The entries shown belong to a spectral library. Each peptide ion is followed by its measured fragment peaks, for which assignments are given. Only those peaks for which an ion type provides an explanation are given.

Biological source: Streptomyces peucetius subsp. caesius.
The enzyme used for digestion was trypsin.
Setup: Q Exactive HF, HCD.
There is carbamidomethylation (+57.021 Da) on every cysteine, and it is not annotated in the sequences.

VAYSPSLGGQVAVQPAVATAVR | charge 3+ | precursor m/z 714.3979
	169.098 / 125 "PA internal"
	171.113 / 161 "b2"
	175.119 / 204 "y1"
	228.133 / 102 "QV internal"
	268.166 / 46 "PAV internal"
	328.198 / 35 "y3-NH3"
	334.176 / 49 "b3"
	356.193 / 99 "LGGQ internal"
	392.736 / 59 "y8^2+"
	403.198 / 35 "b4-H2O"
	421.209 / 62 "b4"
	446.271 / 45 "y4"
	447.760 / 77 "y9-H2O^2+"
	517.312 / 184 "y5"
	616.375 / 139 "y6"
	669.405 / 51 "y7-H2O"
	687.412 / 105 "y7"
	784.468 / 1000 "y8"
	895.490 / 59 "y9-NH3"
	912.529 / 215 "y9"
	942.457 / 34 "b10-H2O"
	960.467 / 115 "b10"
	1011.602 / 128 "y10"
	1059.532 / 36 "b11"
	1082.626 / 76 "y11"
	1130.583 / 40 "b12"
	1181.696 / 33 "y12"
Confidence: 99%